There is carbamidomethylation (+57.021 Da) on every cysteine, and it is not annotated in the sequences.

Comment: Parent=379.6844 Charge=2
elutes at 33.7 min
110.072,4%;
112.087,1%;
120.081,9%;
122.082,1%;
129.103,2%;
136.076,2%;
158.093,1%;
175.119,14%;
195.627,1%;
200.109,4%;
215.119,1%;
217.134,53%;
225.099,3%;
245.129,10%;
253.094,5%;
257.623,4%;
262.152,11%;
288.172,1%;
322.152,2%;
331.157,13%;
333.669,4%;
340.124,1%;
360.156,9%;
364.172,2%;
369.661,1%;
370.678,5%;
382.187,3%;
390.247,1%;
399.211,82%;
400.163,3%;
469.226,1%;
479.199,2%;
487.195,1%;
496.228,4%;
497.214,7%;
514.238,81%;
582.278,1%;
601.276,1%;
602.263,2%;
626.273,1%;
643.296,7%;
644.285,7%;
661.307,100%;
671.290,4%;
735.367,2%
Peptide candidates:
1. PFDHSR (high, 98%)
Chemical formula: C33H47N11O10
Precursor mass error: +4.6 ppm
Matched intensity: 93%
Bond coverage: 5 of 5
Order taken from the database: none
What each peak is:
110.072,imm. H
112.087,imm. R-NH3
120.081,imm. F
158.093,y1-NH3
175.119,y1
217.134,a2
225.099,HS internal
245.129,b2
253.094,DH internal
257.623,y4(2+)
262.152,y2
322.152,y5-H2O(2+)
331.157,y5(2+)
340.124,DHS internal
360.156,b3
370.678,prec-H2O(2+)
382.187,y3-NH3
399.211,y3
400.163,FDH internal
487.195,FDHS internal
496.228,y4-H2O
497.214,b4
514.238,y4
643.296,y5-H2O
644.285,y5-NH3
661.307,y5

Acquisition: The analysed material came from Homo sapiens. Fragmentation: HCD.